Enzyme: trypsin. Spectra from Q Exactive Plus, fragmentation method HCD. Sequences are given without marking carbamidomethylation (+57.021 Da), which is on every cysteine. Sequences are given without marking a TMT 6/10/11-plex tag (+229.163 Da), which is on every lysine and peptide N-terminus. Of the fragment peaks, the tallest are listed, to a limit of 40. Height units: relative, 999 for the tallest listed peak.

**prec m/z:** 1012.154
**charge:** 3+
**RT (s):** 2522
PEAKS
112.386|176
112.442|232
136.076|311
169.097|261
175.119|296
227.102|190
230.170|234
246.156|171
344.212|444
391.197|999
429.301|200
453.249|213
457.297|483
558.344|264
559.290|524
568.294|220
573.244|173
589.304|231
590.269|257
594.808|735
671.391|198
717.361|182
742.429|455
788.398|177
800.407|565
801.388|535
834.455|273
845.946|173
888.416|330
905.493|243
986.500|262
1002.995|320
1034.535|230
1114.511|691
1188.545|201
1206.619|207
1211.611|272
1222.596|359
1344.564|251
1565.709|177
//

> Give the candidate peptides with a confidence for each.
AGVVDAYETALSGNIDDPESPDSQQAR
Certainty: 99%

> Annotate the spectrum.
1114.511 -> y10, 801.388 -> y7, 457.297 -> b3, 742.429 -> b6, 888.416 -> y8, 136.076 -> imm. Y, 175.119 -> y1, 1344.564 -> y12, 905.493 -> b7, 230.170 -> tag ion, 589.304 -> y5, 1034.535 -> b8, 1206.619 -> b10, 429.301 -> a3, 671.391 -> b5, 246.156 -> y2
Likely co-fragmented peptide: NITFEGMAEPLPSCAR, charge 2, m/z 1011.50; its peaks: 558.344 -> b3, 590.269 -> y5, 800.407 -> y7, 834.455 -> b5, 1188.545 -> y11, 1222.596 -> b9, 1565.709 -> y14